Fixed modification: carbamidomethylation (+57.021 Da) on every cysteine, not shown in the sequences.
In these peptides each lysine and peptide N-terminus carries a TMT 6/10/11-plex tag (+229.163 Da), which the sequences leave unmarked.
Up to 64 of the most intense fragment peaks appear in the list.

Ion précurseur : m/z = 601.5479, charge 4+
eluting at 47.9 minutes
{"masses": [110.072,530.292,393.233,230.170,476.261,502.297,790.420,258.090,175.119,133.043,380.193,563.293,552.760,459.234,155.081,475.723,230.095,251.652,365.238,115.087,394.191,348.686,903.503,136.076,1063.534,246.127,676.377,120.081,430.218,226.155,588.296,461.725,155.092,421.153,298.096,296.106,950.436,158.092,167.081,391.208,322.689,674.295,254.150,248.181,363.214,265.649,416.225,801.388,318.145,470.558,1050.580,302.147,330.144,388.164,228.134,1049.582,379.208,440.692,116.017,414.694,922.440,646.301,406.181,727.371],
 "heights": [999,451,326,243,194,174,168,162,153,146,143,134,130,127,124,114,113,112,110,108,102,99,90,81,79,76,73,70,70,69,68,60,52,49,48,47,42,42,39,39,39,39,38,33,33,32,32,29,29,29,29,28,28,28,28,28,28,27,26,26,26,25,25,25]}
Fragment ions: 175.119 [y1 +R], 379.208 [y3 +GF], 476.261 [y4 +P], 563.293 [y5 +S], 676.377 [y6 +L], 790.420 [y7 +N], 903.503 [y8 +I], 1063.534 [y9 +C], 727.371 [y13(2+)], 393.233 [b1 +Y], 530.292 [b2 +H], 265.649 [b2(2+)], 394.191 [b4(2+) +PC], 950.436 [b5 +Y], 475.723 [b5(2+)], 552.760 [b7(2+) +PG], 158.092 [y1-NH3], 459.234 [y4-NH3], 365.238 [a1], 502.297 [a2], 922.440 [a5], 155.081 [internal PG], 228.134 [internal IN], 230.095 [internal PC-CO], 254.150 [internal PGV], 258.090 [internal PC], 298.096 [internal HC], 302.147 [internal PGF], 318.145 [internal YPG], 388.164 [internal CIN], 391.208 [internal PGVH], 421.153 [internal PCY], 674.295 [internal PCYPGV], 110.072 [immonium H], 120.081 [immonium F], 133.043 [immonium C(cam)], 136.076 [immonium Y], 230.170 [intact tag]
Peptide call: YHPCYPGVHCINLSPGFR, probability 99%
Formula: C106[13C]4H160N29[15N]O27S2
Monoisotopic mass: 2402.1615 Da
Explained intensity: 78%
Cleavages seen: 13 of 17
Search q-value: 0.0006
Stretches of unproven order: P3-C4, P6-G7, V8-H9, G16-F17

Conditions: The biological source of the sample is Homo sapiens. Cross-sectional case-control study comparing the corneal stroma proteome of eyes with low versus high myopia, using lenticules removed during small incision lenticule extraction surgery. Nine eyes per group were pooled into three mixtures per group, labelled with TMT and analysed together in one multiplex split into fractions; key proteins were validated by PRM. Conditions of this sample: run type: fraction series; material: corneal stroma tissue (surgical lenticule); clinical group: myopia; tmt channels: low myopia (3 pools) and high myopia (3 pools); fraction: fraction 14. Digestion was done with trypsin. MS instrument: Q Exactive | fragmentation: HCD.